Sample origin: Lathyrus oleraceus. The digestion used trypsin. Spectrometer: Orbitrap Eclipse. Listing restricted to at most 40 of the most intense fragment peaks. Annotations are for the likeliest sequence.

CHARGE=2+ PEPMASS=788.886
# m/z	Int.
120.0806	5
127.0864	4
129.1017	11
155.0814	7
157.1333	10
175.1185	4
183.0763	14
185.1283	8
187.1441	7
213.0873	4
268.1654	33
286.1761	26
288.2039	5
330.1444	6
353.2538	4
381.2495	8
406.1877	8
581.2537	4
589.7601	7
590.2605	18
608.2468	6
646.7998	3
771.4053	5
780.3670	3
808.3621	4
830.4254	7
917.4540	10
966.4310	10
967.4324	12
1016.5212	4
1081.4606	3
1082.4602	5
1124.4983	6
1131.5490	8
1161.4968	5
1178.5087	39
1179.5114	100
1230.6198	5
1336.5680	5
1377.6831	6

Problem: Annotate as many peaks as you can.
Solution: 175.1185 (y1), 406.1877 (y3), 608.2468 (y5), 808.3621 (y7), 966.4310 (y9), 1081.4606 (y10), 1178.5087 (y11), 589.7601 (y11^2), 185.1283 (b2), 286.1761 (b3), 1161.4968 (y11-17), 268.1654 (b3-18), 381.2495 (b4-18), 157.1333 (a2), 780.3670 (precursor-17^2), 213.0873 (internal-PD), 967.4324 (y9 isotope)

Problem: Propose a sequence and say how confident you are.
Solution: ALTIPDGTTVSDAC[Carbamidomethyl]R, very high, 99%

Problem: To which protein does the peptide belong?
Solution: CBS domain-containing protein cbscbspb3 (KIW84_051893, A0A9D4WL89, Pisum sativum), residues 46 to 60.